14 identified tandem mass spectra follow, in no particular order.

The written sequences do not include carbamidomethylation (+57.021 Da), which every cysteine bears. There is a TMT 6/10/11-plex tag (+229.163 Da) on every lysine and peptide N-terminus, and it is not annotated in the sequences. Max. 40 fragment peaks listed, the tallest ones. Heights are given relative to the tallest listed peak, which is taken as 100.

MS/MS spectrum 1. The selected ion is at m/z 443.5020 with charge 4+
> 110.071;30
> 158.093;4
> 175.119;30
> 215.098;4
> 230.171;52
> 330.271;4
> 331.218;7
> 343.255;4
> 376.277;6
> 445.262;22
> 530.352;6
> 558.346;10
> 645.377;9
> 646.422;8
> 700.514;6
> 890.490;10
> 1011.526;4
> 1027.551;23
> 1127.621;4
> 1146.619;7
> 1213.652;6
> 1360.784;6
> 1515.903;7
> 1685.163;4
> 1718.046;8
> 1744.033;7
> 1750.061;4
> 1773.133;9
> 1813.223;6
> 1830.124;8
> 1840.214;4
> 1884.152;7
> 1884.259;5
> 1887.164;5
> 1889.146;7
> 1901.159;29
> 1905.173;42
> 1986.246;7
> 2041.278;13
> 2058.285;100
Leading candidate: TNLSVHEDKNR
Posterior probability: 0.99
Backbone bonds with an ion: 8 of 10
Peak annotations: 110.071 (immonium H), 158.093 (y1-NH3), 175.119 (y1), 230.171 (tag ion), 331.218 (b1), 445.262 (b2), 530.352 (a3), 558.346 (b3), 645.377 (b4), 646.422 (y3), 890.490 (y5), 1027.551 (y6), 1213.652 (y8)

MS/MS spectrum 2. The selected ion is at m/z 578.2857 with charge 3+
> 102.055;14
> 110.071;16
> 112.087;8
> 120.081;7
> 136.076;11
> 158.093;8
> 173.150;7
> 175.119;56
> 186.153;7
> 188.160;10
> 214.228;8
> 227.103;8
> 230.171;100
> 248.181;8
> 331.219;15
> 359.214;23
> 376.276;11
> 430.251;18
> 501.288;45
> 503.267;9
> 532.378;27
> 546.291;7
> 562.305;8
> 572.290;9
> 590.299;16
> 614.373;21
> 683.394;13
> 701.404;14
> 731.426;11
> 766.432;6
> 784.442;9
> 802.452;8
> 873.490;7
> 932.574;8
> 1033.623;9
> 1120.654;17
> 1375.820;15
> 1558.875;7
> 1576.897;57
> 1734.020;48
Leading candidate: DGTSPEEEIEIER
Posterior probability: 0.90
Backbone bonds with an ion: 4 of 12
Peak annotations: 102.055 (immonium E), 112.087 (immonium R-NH3), 158.093 (y1-NH3), 175.119 (y1), 230.171 (tag ion), 503.267 (b3), 546.291 (y4), 562.305 (a4), 590.299 (b4)

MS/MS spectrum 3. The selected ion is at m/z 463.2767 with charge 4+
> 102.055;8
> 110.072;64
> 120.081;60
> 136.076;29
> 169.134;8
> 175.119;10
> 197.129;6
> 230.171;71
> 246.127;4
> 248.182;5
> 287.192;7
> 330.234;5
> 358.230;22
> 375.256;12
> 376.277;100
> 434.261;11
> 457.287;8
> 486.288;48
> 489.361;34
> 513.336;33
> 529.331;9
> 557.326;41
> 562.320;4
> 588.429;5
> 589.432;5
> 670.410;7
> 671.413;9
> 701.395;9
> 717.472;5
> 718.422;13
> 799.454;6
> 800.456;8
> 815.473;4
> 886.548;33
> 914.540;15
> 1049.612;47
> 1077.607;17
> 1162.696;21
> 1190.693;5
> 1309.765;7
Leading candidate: GFQRPVYLFHK
Posterior probability: 0.99
Backbone bonds with an ion: 10 of 10
Peak annotations: 110.072 (immonium H), 120.081 (immonium F), 136.076 (immonium Y), 169.134 (int PV-CO), 197.129 (int PV), 230.171 (tag ion), 287.192 (b1), 376.277 (y1), 434.261 (b2), 513.336 (y2), 562.320 (b3), 701.395 (b4-NH3), 718.422 (b4), 815.473 (b5), 886.548 (a6), 914.540 (b6), 1049.612 (a7), 1077.607 (b7), 1162.696 (a8), 1190.693 (b8)

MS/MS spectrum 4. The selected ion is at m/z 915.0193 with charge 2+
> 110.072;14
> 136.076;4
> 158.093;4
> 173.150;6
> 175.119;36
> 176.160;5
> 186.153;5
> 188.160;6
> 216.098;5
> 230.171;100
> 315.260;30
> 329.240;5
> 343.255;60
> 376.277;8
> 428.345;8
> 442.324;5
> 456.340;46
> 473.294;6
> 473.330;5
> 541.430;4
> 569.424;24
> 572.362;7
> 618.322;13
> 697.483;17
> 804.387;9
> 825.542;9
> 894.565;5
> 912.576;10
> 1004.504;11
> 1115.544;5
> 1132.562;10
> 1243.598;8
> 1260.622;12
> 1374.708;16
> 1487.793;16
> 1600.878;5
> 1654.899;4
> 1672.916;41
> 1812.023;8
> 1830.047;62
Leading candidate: LLLQQSIGETNVER
Posterior probability: 0.99
Backbone bonds with an ion: 9 of 13
Peak annotations: 158.093 (y1-NH3), 175.119 (y1), 216.098 (int QS), 230.171 (tag ion), 315.260 (a1), 343.255 (b1), 428.345 (a2), 456.340 (b2), 541.430 (a3), 569.424 (b3), 618.322 (y5), 697.483 (b4), 804.387 (y7), 825.542 (b5), 894.565 (b6-H2O), 912.576 (b6), 1004.504 (y9), 1115.544 (y10-NH3), 1132.562 (y10), 1243.598 (y11-NH3), 1260.622 (y11)

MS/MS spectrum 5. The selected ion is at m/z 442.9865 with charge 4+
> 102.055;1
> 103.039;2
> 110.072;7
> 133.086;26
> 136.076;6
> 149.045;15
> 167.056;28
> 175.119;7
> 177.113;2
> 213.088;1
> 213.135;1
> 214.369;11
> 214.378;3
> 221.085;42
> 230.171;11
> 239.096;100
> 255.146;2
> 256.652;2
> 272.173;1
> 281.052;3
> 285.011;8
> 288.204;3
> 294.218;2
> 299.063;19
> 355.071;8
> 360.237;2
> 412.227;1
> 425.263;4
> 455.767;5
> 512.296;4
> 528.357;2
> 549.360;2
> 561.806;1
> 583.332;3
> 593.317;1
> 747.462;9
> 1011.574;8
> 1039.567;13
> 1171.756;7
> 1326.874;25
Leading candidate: KCYEM(ox)ASHLR
Posterior probability: 0.99
Backbone bonds with an ion: 9 of 9
Peak annotations: 102.055 (immonium E), 110.072 (immonium H), 136.076 (immonium Y), 175.119 (y1), 213.135 (y3++), 230.171 (tag ion), 256.652 (y4++), 288.204 (y2), 294.218 (b1++), 425.263 (y3), 455.767 (b3++), 512.296 (y4), 583.332 (y5), 747.462 (b2), 1011.574 (a4), 1039.567 (b4)

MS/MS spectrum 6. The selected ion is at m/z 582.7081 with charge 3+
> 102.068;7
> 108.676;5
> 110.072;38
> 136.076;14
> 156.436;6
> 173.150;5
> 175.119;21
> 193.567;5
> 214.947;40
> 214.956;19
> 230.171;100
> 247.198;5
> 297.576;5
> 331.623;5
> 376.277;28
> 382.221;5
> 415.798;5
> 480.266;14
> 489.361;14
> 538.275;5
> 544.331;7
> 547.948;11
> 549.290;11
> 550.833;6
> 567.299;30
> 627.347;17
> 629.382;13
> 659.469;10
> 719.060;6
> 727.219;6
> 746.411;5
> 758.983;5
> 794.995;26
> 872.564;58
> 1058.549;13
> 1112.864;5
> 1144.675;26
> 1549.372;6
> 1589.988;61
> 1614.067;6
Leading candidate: VKADTNGIIK
Posterior probability: 0.99
Backbone bonds with an ion: 5 of 9
Peak annotations: 230.171 (tag ion), 376.277 (y1), 489.361 (y2), 544.331 (b6++), 629.382 (b8++), 659.469 (y4), 872.564 (b4), 1144.675 (b7)

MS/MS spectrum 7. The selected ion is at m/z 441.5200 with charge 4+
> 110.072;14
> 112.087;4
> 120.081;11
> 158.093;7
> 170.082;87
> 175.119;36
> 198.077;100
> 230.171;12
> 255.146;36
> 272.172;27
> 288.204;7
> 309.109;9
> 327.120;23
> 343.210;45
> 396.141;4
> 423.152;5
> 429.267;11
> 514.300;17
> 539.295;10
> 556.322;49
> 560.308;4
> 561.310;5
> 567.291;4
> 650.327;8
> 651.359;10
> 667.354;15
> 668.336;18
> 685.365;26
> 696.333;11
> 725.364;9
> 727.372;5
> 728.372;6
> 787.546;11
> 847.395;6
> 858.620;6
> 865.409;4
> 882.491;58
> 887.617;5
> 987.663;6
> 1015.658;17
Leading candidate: KVTVEPHPELR
Posterior probability: 0.99
Backbone bonds with an ion: 7 of 10
Peak annotations: 110.072 (immonium H), 112.087 (immonium R-NH3), 158.093 (y1-NH3), 175.119 (y1), 230.171 (tag ion), 288.204 (y2), 514.300 (y4), 539.295 (y9++), 651.359 (y5), 787.546 (b3), 987.663 (a5), 1015.658 (b5)

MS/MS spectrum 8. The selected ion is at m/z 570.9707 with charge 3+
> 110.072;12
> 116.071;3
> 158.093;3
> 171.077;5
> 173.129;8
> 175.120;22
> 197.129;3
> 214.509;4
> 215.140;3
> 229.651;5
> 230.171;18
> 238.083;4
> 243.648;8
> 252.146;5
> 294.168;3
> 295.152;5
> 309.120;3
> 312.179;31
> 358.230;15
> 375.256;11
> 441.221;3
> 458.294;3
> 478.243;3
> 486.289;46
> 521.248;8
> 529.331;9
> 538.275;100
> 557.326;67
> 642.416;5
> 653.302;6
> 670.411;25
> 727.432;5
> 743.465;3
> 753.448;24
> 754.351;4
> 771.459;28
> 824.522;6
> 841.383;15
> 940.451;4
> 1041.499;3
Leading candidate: QQALTVSTDPEHR
Posterior probability: 0.99
Backbone bonds with an ion: 12 of 12
Peak annotations: 110.072 (immonium H), 158.093 (y1-NH3), 175.120 (y1), 197.129 (int LT-H2O), 215.140 (int LT), 230.171 (tag ion), 294.168 (y2-H2O), 295.152 (y2-NH3), 312.179 (y2), 358.230 (b1), 441.221 (y3), 458.294 (a2), 486.289 (b2), 521.248 (y9++), 529.331 (a3), 538.275 (y4), 557.326 (b3), 642.416 (a4), 653.302 (y5), 670.411 (b4), 743.465 (a5), 753.448 (b5-H2O), 754.351 (y6), 771.459 (b5), 841.383 (y7), 940.451 (y8), 1041.499 (y9)

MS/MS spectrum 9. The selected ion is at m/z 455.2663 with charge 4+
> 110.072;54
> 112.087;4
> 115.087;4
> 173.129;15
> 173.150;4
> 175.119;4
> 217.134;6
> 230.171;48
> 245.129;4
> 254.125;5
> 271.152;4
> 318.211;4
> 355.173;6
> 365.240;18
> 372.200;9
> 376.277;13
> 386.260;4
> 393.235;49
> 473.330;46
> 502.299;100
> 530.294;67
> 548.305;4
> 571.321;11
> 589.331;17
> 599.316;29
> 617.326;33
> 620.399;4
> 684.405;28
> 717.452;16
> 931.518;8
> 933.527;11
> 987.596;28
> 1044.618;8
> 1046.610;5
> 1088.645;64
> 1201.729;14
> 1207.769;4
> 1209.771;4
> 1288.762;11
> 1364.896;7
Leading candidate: YHSLTGGRPFPK
Posterior probability: 0.99
Backbone bonds with an ion: 9 of 11
Peak annotations: 110.072 (immonium H), 112.087 (immonium R-NH3), 217.134 (int PF-CO), 230.171 (tag ion), 245.129 (int PF), 271.152 (int GGR), 365.240 (a1), 372.200 (int TGGR), 376.277 (y1), 393.235 (b1), 473.330 (y2), 502.299 (a2), 530.294 (b2), 589.331 (a3), 599.316 (b3-H2O), 617.326 (b3), 620.399 (y3), 717.452 (y4), 987.596 (y7), 1088.645 (y8), 1201.729 (y9), 1288.762 (y10)

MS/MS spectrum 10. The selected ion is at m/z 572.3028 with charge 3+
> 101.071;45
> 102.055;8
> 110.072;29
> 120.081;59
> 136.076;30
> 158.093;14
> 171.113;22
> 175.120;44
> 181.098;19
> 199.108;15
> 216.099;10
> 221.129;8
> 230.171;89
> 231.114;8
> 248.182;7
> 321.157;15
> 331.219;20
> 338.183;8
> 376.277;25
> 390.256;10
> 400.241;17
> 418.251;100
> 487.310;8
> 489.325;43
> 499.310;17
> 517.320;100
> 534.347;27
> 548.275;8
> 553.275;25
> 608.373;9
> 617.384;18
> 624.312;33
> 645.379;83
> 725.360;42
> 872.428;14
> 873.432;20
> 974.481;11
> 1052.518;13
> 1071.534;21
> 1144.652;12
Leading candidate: TSVQPTFTASQYR
Posterior probability: 0.99
Backbone bonds with an ion: 10 of 12
Peak annotations: 101.071 (immonium Q), 120.081 (immonium F), 136.076 (immonium Y), 158.093 (y1-NH3), 171.113 (int PT-CO), 175.120 (y1), 181.098 (int PT-H2O), 199.108 (int PT), 216.099 (int SQ), 230.171 (tag ion), 321.157 (y2-NH3), 331.219 (b1), 338.183 (y2), 390.256 (a2), 400.241 (b2-H2O), 418.251 (b2), 489.325 (a3), 499.310 (b3-H2O), 517.320 (b3), 553.275 (y4), 617.384 (a4), 624.312 (y5), 645.379 (b4), 725.360 (y6), 872.428 (y7), 1052.518 (y9-H2O)

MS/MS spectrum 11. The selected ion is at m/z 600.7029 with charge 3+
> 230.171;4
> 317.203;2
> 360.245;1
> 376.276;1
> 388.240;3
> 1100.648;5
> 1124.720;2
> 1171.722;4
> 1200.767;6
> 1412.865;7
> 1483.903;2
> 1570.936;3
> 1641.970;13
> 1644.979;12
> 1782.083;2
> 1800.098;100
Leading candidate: SAPGGGSKVPQK
Posterior probability: 0.90
Backbone bonds with an ion: 4 of 11
Peak annotations: 230.171 (tag ion), 317.203 (b1), 360.245 (a2), 376.276 (y1), 388.240 (b2), 1100.648 (b8), 1412.865 (y10), 1483.903 (y11), 1800.098 (parent)

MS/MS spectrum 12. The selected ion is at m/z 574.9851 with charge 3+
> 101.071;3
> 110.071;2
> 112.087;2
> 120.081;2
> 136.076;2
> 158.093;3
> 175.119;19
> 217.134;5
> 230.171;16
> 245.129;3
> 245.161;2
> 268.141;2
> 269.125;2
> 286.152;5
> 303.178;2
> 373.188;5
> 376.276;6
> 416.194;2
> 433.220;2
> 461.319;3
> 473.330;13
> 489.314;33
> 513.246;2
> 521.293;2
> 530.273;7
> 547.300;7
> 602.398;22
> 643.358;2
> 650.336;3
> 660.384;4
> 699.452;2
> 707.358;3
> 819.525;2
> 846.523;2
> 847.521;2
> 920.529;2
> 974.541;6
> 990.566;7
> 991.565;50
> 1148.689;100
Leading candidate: GSFEGTSQNLPK
Posterior probability: 0.90
Backbone bonds with an ion: 5 of 11
Peak annotations: 101.071 (immonium Q), 120.081 (immonium F), 230.171 (tag ion), 376.276 (y1), 473.330 (y2), 521.293 (b3), 650.336 (b4), 707.358 (b5)

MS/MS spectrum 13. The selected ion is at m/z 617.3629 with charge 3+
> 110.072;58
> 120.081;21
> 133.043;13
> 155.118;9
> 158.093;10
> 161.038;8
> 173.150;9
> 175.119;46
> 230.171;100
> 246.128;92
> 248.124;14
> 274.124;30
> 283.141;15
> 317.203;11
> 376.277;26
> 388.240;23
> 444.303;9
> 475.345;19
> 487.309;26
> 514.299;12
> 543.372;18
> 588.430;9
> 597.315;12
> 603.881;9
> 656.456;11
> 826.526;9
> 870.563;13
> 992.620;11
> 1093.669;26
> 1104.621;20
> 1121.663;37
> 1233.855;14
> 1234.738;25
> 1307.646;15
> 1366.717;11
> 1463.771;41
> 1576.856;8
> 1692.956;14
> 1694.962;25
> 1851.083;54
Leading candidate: SLADIGKTVSSASR
Posterior probability: 0.85
Backbone bonds with an ion: 4 of 13
Peak annotations: 158.093 (y1-NH3), 175.119 (y1), 230.171 (tag ion), 317.203 (b1), 1104.621 (y9-NH3), 1121.663 (y9), 1234.738 (y10)

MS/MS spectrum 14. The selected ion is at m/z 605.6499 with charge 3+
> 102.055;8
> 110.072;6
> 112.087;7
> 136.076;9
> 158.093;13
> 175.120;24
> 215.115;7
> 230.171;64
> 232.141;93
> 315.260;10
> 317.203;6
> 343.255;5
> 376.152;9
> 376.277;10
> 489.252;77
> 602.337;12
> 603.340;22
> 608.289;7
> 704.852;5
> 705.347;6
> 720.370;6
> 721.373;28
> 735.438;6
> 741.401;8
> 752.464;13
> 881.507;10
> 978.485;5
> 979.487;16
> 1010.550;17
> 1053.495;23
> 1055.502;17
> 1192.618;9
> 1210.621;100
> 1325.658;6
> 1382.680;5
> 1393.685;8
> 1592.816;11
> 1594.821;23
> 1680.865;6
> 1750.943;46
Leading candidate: LM(ox)AEDEEGYRK
Posterior probability: 0.90
Backbone bonds with an ion: 6 of 10
Peak annotations: 102.055 (immonium E), 112.087 (immonium R-NH3), 136.076 (immonium Y), 230.171 (tag ion), 315.260 (a1), 343.255 (b1), 376.277 (y1), 735.438 (y4-NH3), 741.401 (b5-CH4SO), 752.464 (y4), 881.507 (y5), 1010.550 (y6), 1325.658 (y9)

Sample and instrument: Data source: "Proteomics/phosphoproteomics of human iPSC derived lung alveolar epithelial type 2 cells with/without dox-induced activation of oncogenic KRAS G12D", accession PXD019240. Species: Homo sapiens. The peptides come from proteins digested with trypsin. Recorded on Q Exactive HF-X. The software merged each recognised isotope cluster into one peak at charge 1.